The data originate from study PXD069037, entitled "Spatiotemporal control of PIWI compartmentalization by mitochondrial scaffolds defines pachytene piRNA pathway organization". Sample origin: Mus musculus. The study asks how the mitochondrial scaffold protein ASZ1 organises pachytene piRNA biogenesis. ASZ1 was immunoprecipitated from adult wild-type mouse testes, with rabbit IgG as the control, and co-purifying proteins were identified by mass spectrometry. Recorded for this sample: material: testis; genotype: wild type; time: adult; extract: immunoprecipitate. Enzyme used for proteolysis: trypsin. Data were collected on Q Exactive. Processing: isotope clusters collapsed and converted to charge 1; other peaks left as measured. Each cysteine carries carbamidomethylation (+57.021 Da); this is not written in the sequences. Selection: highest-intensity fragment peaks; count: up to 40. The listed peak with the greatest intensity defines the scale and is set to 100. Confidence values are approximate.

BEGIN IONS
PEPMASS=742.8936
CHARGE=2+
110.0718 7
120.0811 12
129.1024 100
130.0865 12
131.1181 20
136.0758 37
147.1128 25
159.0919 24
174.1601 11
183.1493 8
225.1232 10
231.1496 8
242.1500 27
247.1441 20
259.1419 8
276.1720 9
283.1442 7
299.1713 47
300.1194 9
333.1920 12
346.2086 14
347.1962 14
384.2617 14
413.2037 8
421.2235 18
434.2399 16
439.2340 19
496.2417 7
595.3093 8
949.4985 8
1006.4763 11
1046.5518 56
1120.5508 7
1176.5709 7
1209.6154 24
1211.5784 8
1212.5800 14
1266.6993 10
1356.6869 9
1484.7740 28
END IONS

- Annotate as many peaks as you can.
  120.08 (immonium F), 129.10 (y1-H2O), 130.09 (y1-NH3), 136.08 (immonium Y), 147.11 (y1), 159.09 (immonium W), 259.14 (b2-NH3), 276.17 (b2), 300.12 (PSD internal), 333.19 (y2), 413.20 (PSDI internal), 421.22 (b3-H2O), 434.24 (y3), 439.23 (b3), 949.50 (y8), 1046.55 (y9), 1209.62 (y10), 1356.69 (y11), 1484.77 (p)

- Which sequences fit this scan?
  1) KFYPSDITVTWK | 0.99

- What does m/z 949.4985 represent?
  m/z 949.4985 is due to y8, that is, the last 8 residues (SDITVTWK), charge 1+.

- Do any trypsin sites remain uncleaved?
  1, located after K1.

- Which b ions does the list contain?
  b2 and b3.

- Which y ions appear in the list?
  y1, y2, y3, y8, y9, y10 and y11.